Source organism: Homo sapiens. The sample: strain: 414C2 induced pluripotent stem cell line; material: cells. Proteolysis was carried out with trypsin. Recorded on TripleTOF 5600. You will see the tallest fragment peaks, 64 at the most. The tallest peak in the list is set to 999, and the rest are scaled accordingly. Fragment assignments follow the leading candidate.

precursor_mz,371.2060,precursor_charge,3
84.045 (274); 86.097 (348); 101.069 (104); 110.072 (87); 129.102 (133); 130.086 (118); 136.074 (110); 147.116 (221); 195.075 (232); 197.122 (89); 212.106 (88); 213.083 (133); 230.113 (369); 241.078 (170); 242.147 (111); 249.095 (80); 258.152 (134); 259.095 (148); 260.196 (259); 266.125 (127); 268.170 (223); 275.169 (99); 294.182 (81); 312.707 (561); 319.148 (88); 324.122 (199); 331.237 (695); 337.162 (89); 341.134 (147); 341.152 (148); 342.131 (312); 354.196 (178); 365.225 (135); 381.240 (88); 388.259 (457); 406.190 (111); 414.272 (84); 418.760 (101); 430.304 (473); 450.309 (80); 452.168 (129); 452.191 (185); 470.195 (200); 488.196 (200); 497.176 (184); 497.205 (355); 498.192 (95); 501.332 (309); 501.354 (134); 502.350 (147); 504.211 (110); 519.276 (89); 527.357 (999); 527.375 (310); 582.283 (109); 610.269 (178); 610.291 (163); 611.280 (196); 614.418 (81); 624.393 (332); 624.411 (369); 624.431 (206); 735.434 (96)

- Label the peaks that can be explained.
  Imm-E-H2O	84.045
Imm-L/I	86.097
y1-H2O	129.102
y1-NH3	130.086
y1	147.116
int. TQ	230.113
b2-H2O	241.078
b2	259.095
y2	260.196
int. PPV	294.182
y6++	312.707
y3	331.237
b3-H2O	342.131
y4	430.304
b4-H2O	470.195
b4	488.196
y5	527.357
y6	624.411
y7-NH3	735.434

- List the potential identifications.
  EETQPPVALK (99%)

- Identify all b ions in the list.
  b2 and b4.

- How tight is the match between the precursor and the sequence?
  The m/z calculates to 371.2046, so the error is +3.7 ppm.

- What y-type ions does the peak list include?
  y1, y2, y3, y4, y5 and y6.

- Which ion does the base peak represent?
  The ion at m/z 527.357 is y5, corresponding to the last 5 residues (PVALK), charge 1+.